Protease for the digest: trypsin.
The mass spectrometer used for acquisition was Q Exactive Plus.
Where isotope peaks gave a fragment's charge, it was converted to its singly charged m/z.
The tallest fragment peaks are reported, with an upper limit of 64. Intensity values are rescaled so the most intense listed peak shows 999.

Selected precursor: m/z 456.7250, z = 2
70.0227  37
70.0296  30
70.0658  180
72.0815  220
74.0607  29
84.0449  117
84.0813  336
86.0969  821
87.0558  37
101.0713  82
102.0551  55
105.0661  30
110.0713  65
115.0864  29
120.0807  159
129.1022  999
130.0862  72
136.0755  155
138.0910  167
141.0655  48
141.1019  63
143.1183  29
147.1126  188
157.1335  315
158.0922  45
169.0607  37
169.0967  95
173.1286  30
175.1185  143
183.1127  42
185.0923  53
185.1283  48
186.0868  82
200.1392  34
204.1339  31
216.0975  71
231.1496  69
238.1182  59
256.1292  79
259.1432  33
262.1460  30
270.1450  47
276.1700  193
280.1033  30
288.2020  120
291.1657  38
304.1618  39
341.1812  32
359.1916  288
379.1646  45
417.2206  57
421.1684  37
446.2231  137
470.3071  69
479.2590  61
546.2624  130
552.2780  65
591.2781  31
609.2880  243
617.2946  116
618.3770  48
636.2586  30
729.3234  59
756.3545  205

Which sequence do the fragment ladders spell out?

The precursor appears at m/z 456.7250 with charge 2+; its neutral mass is 911.435 Da.

Take water plus a proton (19.018) as the start and read the y series from the C-terminus:
y1 147.1126: +128.0948 = K
y3 359.1916: +212.0790 = a gap consistent with D + P
y4 446.2231: +87.0315 = S
y5 609.2880: +163.0649 = Y
y6 756.3545: +147.0665 = F
From the last y ion to the whole peptide (MH+): 156.09 = a gap consistent with R, or G + V

The steps fix {156.09}FYS{212.0790}K, where a mass stands for residues that they leave open.

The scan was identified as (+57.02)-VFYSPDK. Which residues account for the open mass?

156.09: (+57.02)-V, 156.090 by calculation
212.0790: PD, 212.080 by calculation
The whole peptide comes to 911.439 Da, against 911.435 measured.

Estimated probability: 85%
Fragment matches:
147.1126 y1
359.1916 y3
446.2231 y4
609.2880 y5
756.3545 y6
304.1618 b2
130.0862 y1-17
341.1812 y3-18
591.2781 y5-18
129.1022 a1
276.1700 a2
185.0923 internal-SP
70.0658 immonium P
72.0815 immonium V
84.0813 immonium K-17
120.0807 immonium F
136.0755 immonium Y